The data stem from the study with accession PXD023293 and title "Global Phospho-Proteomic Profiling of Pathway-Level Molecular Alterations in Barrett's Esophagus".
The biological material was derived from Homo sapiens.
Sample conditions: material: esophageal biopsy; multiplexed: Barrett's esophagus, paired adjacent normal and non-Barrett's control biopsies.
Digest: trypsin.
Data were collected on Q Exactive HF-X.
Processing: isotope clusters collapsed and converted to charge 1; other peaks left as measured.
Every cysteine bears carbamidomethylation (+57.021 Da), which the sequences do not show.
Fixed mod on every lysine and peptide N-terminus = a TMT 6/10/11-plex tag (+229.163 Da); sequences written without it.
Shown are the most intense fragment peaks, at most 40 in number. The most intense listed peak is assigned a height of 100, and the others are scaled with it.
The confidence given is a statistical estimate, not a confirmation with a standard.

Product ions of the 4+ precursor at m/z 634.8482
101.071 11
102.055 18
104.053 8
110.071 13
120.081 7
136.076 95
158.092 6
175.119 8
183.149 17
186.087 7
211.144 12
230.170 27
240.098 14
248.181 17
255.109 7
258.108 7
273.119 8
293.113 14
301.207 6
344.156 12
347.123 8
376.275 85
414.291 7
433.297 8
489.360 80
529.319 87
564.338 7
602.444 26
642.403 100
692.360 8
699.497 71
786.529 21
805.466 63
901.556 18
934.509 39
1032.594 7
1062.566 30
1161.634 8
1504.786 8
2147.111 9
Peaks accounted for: 376.275 (y_1 +K), 489.360 (y_2 +L), 602.444 (y_3 +L), 699.497 (y_4 +P), 786.529 (y_5 +S), 901.556 (y_6 +D), 1032.594 (y_7 +M), 301.207 (b_1 +A), 414.291 (b_2 +I), 529.319 (b_3 +D), 642.403 (b_4 +I), 805.466 (b_5 +Y), 934.509 (b_6 +E), 1062.566 (b_7 +Q), 1161.634 (b_8 +V), 1504.786 (b_12), 158.092 (NA-CO internal), 183.149 (PL-CO internal), 186.087 (NA internal), 211.144 (PL internal), 240.098 (EQ-H2O internal), 255.109 (GTN-H2O internal), 258.108 (EQ internal), 273.119 (GTN internal), 293.113 (YE internal), 344.156 (GTNA internal), 101.071 (imm Q), 102.055 (imm E), 104.053 (imm M), 136.076 (imm Y), 230.170 (whole tag)
Putative IDs:
1. AIDIYEQVGTNAMDSPLLK | 99%
Formula: C107[13C]8H188N24[15N]2O35S; Calculated monoisotopic mass: 2535.3660 Da; Matched intensity: 92%; Bonds covered: 15 of 18; Organism: Homo sapiens; Order taken from the database: G9-A12